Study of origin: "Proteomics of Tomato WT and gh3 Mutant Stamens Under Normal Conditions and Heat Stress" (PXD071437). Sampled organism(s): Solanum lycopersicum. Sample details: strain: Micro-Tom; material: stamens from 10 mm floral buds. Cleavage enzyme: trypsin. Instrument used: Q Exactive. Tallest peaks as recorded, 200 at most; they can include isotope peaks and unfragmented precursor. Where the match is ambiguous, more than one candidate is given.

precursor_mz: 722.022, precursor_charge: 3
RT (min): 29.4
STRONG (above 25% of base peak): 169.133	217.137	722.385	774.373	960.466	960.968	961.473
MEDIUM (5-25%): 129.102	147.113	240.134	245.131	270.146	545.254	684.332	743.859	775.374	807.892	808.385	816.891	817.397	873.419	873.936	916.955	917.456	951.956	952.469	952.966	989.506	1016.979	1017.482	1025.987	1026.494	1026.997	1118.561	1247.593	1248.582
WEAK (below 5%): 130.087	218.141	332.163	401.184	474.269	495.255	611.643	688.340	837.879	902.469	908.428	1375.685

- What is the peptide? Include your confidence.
  IMSSIEQKEESKGNENNVK
Confidence: high

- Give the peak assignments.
  a2	217.137
y17²⁺ iso1	960.968
y17²⁺	960.466
y17²⁺ iso2	961.473
y7	774.373
b2	245.131
y14²⁺	816.891
y17-NH3²⁺	951.956
y18²⁺ iso1	1026.494
y1-H2O	129.102
y11	1247.593
y18²⁺	1025.987
y18²⁺ iso2	1026.997
y16²⁺	916.955
y16²⁺ iso1	917.456
y14²⁺ iso1	817.397
y14-H2O²⁺	807.892
y13-NH3²⁺	743.859
y18-H2O²⁺ iso1	1017.482
y9	989.506
y18-H2O²⁺	1016.979
y1	147.113
y18³⁺	684.332
y10	1118.561
y7 iso1	775.374
b4-H2O	401.184
y12	1375.685
b3	332.163
y16-NH3²⁺	908.428
a2 iso1	218.141
y12²⁺	688.340
y8	902.469
y4	474.269
y9²⁺	495.255
y1-NH3	130.087